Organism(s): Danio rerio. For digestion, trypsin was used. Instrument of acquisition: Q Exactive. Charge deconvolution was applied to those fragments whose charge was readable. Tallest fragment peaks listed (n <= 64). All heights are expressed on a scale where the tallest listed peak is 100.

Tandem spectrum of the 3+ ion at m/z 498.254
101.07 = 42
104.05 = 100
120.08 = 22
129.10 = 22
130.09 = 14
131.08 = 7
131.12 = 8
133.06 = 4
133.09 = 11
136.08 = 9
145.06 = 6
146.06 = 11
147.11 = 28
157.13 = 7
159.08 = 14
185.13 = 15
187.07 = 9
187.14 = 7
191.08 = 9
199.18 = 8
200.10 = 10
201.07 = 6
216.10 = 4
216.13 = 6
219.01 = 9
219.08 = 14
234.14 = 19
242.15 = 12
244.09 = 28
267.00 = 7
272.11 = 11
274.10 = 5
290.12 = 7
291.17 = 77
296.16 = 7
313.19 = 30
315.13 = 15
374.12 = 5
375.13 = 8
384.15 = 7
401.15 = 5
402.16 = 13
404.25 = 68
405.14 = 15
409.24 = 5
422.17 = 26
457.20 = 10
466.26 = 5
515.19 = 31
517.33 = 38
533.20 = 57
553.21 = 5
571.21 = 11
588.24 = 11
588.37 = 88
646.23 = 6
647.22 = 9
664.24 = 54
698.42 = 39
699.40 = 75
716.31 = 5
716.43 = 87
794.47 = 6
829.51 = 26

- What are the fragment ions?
    101.07 Imm-Q
  104.05 Imm-M
  129.10 y1-H2O
  130.09 y1-NH3
  131.08 SA-CO internal
  145.06 GS internal
  147.11 y1
  157.13 AL-CO internal
  159.08 SA internal
  185.13 AL internal
  187.07 AD internal
  191.08 a2
  200.10 QA internal
  201.07 b2-H2O
  216.10 DQ-CO internal
  216.13 y2-H2O
  219.08 b2
  234.14 y2
  242.15 LQ internal
  244.09 DQ internal
  272.11 b3-H2O
  274.10 SAD internal
  290.12 b3
  291.17 y3
  313.19 LQA internal
  315.13 ADQ internal
  375.13 DQM internal
  402.16 SADQ internal
  404.25 y4
  405.14 b4
  515.19 b5-H2O
  517.33 y5
  533.20 b5
  588.37 y6
  646.23 b6-H2O
  647.22 b6-NH3
  664.24 b6
  698.42 y7-H2O
  699.40 y7-NH3
  716.43 y7
  829.51 y8

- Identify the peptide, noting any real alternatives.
  MSADQMLQALLGSK
Conf.: 99%

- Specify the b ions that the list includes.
  b2, b3, b4, b5 and b6.

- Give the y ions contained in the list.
  y1, y2, y3, y4, y5, y6, y7 and y8.